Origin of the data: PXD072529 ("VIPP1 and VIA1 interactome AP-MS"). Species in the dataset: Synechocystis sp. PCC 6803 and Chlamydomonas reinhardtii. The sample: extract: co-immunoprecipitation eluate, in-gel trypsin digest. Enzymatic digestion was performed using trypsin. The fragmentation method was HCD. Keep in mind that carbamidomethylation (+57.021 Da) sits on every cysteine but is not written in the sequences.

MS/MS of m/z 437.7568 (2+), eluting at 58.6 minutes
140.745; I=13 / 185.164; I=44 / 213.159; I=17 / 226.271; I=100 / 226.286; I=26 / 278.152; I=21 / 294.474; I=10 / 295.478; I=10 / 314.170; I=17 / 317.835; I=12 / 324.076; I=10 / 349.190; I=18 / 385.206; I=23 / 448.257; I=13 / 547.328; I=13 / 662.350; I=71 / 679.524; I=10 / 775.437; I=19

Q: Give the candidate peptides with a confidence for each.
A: VLDVVAMK (99%)

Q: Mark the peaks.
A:
185.16 a2
213.16 b2
278.15 y2
314.17 internal-DVV
349.19 y3
385.21 internal-DVVA
448.26 y4
547.33 y5
662.35 y6
775.44 y7

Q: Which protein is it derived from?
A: RRM domain-containing protein (CHLRE_13g566700v5, A0A2K3CZB9, Chlamydomonas reinhardtii), residues 37 to 44.